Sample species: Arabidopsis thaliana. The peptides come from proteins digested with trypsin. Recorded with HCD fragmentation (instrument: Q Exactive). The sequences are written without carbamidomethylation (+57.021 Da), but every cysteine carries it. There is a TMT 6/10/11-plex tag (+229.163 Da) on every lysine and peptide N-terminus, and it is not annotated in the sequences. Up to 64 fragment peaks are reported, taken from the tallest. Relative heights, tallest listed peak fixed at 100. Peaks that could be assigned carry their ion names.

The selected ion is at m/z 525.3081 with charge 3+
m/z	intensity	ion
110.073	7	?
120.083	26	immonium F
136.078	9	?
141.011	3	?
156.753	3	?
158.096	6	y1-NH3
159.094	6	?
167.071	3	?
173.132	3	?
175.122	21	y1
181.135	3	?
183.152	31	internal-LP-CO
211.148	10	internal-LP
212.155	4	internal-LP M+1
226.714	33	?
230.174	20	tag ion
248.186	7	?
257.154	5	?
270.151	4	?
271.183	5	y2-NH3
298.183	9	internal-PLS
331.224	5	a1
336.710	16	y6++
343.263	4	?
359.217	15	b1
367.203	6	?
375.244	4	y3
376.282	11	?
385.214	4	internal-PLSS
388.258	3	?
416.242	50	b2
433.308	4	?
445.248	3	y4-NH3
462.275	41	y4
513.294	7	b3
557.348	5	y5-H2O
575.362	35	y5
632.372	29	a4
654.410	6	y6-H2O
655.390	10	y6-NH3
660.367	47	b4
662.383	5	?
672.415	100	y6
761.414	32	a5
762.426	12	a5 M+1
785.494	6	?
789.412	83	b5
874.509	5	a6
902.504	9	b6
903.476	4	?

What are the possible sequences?
EGPFELPLSSIR
Estimated probability: 99%
Close rivals: -

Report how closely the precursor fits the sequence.
m/z (calc) = 525.2978; error = +19.7 ppm.

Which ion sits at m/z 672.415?
m/z 672.415 is assigned as y6, that is, the last 6 residues (PLSSIR), charge 1+.

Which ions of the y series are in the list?
y1, y3, y4, y5 and y6.

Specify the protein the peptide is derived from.
NAD(P)-binding Rossmann-fold superfamily protein (At4g18810, F4JRN8), residues 421 to 432 (other genes whose proteins hold it: 2).